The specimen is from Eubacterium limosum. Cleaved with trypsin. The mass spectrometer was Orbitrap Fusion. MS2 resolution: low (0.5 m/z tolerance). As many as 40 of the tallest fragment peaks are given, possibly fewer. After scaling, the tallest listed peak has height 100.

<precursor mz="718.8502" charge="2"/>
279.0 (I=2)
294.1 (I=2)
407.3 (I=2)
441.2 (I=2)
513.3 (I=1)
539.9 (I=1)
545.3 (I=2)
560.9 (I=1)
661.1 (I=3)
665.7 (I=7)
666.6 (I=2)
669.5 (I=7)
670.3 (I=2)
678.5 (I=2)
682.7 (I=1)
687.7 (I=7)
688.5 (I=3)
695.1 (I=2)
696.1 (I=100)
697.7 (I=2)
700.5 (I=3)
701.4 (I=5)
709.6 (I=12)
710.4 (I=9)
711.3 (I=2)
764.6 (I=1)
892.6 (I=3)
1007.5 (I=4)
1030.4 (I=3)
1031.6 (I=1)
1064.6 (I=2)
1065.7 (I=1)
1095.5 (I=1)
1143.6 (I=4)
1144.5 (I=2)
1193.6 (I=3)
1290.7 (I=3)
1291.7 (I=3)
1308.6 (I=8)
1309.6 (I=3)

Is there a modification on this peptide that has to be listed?
No, none to report.

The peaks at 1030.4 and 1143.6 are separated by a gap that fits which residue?
Here the gap is 113.2, a match for leucine or isoleucine (L/I) with its residue mass of 113.1.

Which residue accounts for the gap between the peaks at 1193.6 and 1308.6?
Here the gap is 115.0, a match for aspartate (D) with its residue mass of 115.0.

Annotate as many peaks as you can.
mz,ion
407.3,y3+
545.3,b5+
709.6,parent-H2O++
892.6,y7+
1007.5,y8+
1030.4,b9+
1031.6,b9+ M+1
1143.6,b10+
1144.5,b10+ M+1
1193.6,y10+
1308.6,y11+
1309.6,y11+ M+1

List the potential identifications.
1. KDEGDQVEEIFK - 99%